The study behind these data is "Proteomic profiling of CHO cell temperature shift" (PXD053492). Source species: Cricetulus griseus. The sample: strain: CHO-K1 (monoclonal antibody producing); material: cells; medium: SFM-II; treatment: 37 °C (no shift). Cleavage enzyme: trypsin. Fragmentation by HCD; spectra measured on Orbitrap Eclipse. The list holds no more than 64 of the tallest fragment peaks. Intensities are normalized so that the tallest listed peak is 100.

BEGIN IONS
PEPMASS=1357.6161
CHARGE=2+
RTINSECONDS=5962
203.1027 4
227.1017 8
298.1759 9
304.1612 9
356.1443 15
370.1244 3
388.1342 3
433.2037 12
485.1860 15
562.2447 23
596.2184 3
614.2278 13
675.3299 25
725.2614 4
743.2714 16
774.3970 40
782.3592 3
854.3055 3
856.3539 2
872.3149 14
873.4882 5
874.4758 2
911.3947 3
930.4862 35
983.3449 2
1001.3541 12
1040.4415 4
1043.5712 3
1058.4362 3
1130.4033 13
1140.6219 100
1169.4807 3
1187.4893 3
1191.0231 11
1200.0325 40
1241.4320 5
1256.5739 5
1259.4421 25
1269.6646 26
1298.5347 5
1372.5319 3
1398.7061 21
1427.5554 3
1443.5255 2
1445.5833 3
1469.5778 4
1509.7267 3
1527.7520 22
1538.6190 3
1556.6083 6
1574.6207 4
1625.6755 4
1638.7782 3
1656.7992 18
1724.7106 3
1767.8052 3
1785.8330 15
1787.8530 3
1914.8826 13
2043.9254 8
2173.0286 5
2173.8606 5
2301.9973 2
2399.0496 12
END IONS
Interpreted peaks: y2 at 304.1612, y3 at 433.2037, y4 at 562.2447, y5 at 675.3299, y6 at 774.3970, y8 at 930.4862, y9 at 1043.5712, y10 at 1140.6219, y11 at 1269.6646, y12 at 1398.7061, y13 at 1527.7520, y14 at 1656.7992, y15 at 1785.8330, y16 at 1914.8826, y17 at 2043.9254, y19 at 2301.9973, y20 at 2399.0496, y20++ at 1200.0325, y21++ at 1256.5739, b2 at 203.1027, b10 at 1187.4893, b12 at 1445.5833, b13 at 1574.6207, y13-H2O at 1509.7267, y14-H2O at 1638.7782, y20-H2O++ at 1191.0231, b3-H2O at 298.1759, b7-H2O at 782.3592, b8-H2O at 911.3947, b9-H2O at 1040.4415, b10-H2O at 1169.4807, b11-H2O at 1298.5347, b12-H2O at 1427.5554, b13-H2O at 1556.6083, internal PE at 227.1017, internal PEE at 356.1443, internal EEE-H2O at 370.1244, internal EEE at 388.1342, internal PEEE at 485.1860, internal PEEEE at 614.2278, internal PEEEEE at 743.2714
Possible identities:
  TTIPEEEEEEEEEPIGVVIEEER (0.99)
Modified residues: none
Theoretical neutral mass: 2713.2342 Da
Intensity explained: 82%
Bond coverage: 18 of 22
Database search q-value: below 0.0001
Neutral mass: 2713.218 Da
Order not fixed by the main ion series: G16-V17, E22-R23